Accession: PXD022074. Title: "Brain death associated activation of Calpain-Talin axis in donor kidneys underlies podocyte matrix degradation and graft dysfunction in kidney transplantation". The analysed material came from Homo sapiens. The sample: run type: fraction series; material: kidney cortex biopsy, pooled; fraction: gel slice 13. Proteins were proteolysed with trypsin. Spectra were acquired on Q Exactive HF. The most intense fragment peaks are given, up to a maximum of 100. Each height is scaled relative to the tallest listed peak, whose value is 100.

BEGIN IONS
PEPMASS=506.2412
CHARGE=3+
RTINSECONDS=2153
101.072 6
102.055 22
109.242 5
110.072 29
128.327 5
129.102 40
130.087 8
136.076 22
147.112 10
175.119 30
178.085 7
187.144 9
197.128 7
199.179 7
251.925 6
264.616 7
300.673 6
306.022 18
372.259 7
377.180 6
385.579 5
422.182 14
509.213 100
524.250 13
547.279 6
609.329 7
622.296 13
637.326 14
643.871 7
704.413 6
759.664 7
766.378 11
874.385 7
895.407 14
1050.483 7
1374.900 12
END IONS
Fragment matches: 102.055 -> Imm-E, 110.072 -> Imm-H, 175.119 -> y(1), 187.144 -> a(2), 197.128 -> b(2)-H2O, 422.182 -> y(3), 509.213 -> y(4), 524.250 -> b(5), 622.296 -> y(5), 637.326 -> b(6), 766.378 -> b(7), 895.407 -> b(8), 1050.483 -> y(9)
Candidates:
* LTDHGLEEISSC(+57.02)R | secure, 99%
Chemical formula: C61H101N19O24S
Mass error: +2.0 ppm
Bonds covered: 8 of 12
Protein: STAM-binding protein (STAMBP, O95630)
Protein's organism: Homo sapiens
Precursor neutral mass: 1515.702 Da
Residues the ladder does not order: L1-H4, S11-C12